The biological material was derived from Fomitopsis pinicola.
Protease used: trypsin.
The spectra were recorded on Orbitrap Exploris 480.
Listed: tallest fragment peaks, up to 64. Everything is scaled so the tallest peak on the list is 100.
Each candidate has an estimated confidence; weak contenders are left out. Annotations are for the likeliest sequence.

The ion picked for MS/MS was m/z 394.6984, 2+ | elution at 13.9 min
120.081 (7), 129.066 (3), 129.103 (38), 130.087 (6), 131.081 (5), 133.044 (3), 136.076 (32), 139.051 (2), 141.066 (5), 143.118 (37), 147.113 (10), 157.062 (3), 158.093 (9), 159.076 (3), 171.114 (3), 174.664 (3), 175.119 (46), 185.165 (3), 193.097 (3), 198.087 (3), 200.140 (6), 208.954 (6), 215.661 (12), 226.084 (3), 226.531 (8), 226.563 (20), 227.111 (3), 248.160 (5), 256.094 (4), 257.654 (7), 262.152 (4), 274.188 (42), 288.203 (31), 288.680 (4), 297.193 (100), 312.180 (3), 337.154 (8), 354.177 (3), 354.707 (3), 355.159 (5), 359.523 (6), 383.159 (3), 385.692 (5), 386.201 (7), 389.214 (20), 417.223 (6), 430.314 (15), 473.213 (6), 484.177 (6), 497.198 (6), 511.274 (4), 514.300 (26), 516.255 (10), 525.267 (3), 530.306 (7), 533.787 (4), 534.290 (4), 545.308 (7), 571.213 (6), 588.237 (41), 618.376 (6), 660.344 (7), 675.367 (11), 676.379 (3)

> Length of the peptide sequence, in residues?
The peptide is 7 residues long.

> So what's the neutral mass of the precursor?
Computed: 787.382 Da. Method: (m/z − 1.00728) × 2.

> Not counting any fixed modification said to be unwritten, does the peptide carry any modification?
No modifications to list.

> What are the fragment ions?
y1 at 175.12, y2 at 274.19, y3 at 389.21, y5 at 545.31, y1-NH3 at 158.09, b2-H2O at 226.08, b4-NH3 at 383.16, b5-H2O at 497.20, parent-H2O^2 at 385.69

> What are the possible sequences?
QDGVDVR (confidence 0.90)

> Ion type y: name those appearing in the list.
y1, y2, y3 and y5.

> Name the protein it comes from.
UDP-glucuronic acid decarboxylase 1 (DAEQUDRAFT_701927, A0A165U7G0, Daedalea quercina), residues 240 to 246 (not unique: other genes encoding it, 1).